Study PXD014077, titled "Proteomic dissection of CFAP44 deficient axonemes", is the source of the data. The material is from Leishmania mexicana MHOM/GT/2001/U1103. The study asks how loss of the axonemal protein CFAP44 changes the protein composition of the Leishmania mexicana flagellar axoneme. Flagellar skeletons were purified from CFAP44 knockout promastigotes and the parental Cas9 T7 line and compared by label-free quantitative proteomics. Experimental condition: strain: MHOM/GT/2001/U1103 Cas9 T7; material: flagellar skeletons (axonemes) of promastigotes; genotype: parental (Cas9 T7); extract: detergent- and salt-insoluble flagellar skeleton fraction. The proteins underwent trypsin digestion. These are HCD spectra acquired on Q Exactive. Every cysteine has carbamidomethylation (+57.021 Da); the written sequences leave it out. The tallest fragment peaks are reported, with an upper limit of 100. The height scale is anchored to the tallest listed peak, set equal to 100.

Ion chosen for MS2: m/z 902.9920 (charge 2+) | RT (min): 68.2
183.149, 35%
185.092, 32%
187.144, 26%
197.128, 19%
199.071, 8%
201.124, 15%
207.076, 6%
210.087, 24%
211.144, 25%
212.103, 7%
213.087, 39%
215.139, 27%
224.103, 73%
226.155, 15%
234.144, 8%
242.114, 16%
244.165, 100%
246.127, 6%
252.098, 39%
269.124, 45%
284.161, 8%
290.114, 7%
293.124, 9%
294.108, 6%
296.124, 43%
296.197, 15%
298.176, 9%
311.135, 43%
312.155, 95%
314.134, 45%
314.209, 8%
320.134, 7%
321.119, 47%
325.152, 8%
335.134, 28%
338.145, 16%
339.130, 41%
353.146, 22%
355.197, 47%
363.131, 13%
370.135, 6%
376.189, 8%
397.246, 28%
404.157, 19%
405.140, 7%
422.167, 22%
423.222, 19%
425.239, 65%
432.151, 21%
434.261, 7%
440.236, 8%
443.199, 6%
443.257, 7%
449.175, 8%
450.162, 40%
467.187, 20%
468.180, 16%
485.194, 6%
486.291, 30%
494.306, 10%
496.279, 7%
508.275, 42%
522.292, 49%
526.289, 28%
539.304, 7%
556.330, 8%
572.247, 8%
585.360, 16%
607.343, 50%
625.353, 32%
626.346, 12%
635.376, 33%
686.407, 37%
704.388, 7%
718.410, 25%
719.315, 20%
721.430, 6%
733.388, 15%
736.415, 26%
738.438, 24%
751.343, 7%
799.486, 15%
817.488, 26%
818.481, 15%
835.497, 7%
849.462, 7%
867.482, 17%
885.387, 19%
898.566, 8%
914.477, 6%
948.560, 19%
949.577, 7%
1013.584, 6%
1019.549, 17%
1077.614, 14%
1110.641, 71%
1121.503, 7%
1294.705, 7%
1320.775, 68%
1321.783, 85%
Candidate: NGPSEPLPDVITVIEPK - secure
Modifications: none
Chemical formula: C81H133N19O27
Calculated monoisotopic mass: 1803.9618 Da
Cleavages seen: 10 of 16
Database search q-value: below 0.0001
Protein: 40S ribosomal protein S3 (LMXM_15_0950, E9AQ94)
Observed mass: 1803.969 Da
Marked peaks:
internal GPS-H2O: 224.103
y2-H2O: 226.155
internal GPS: 242.114
y2: 244.165
b3-NH3: 252.098
b3: 269.124
internal PSE-H2O: 296.124
internal VIT-H2O: 296.197
internal PDV: 312.155
internal PSE: 314.134
internal VIT: 314.209
b4-H2O: 338.145
b4-NH3: 339.130
y3-H2O: 355.197
internal PLPD: 423.222
internal LPDV: 425.239
b5-H2O: 467.187
b5: 485.194
y4: 486.291
internal PLPDV: 522.292
internal PDVIT: 526.289
y5: 585.360
internal PDVITV: 625.353
internal PLPDVI: 635.376
y6: 686.407
y7: 799.486
y8: 898.566
y9: 1013.584
y10: 1110.641
y12: 1320.775
y12 M+1: 1321.783